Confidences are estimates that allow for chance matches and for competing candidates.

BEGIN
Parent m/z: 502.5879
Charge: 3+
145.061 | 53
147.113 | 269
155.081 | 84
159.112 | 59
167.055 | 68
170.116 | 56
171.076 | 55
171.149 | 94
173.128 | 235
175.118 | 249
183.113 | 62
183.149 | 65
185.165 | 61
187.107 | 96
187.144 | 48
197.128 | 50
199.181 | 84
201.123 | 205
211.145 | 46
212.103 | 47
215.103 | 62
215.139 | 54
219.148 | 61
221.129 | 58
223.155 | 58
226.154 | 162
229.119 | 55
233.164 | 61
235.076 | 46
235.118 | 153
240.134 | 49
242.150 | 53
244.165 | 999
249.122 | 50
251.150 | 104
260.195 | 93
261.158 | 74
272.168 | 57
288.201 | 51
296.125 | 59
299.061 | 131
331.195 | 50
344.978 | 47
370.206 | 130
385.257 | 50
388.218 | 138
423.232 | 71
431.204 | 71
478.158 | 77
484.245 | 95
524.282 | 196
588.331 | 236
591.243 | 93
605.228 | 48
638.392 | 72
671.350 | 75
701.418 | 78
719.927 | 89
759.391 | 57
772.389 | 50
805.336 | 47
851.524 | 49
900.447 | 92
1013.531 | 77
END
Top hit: ISM[+15.9949]QDVDLSLGSPK (confidence 99%)
Mods: oxidation on M3
Precursor error: -1.6 ppm
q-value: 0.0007
Organism: Homo sapiens
Observed mass: 1504.742 Da
Ions assigned:
* 147.113 = y1
* 244.165 = y2
* 331.195 = y3
* 388.218 = y4
* 588.331 = y6
* 701.418 = y7
* 201.123 = b2
* 591.243 = b5
* 805.336 = b7
* 226.154 = y2-H2O
* 370.206 = y4-H2O
* 242.150 = y5-H2O^2
* 183.113 = b2-H2O
* 173.128 = a2
* 145.061 = int. GS
* 187.107 = int. DV-CO
* 215.103 = int. DV
* 229.119 = int. DL
* 235.076 = int. SM[+15.9949]
* 478.158 = int. SM[+15.9949]QD

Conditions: The sample was obtained from Homo sapiens. Sample details: material: cells; extract: streptavidin pull-down of biotinylated proteins. Peptides were generated by digestion with trypsin. These spectra were measured on Q Exactive HF. Multiply charged fragments may be listed at their singly charged m/z, since the data were charge-deconvoluted.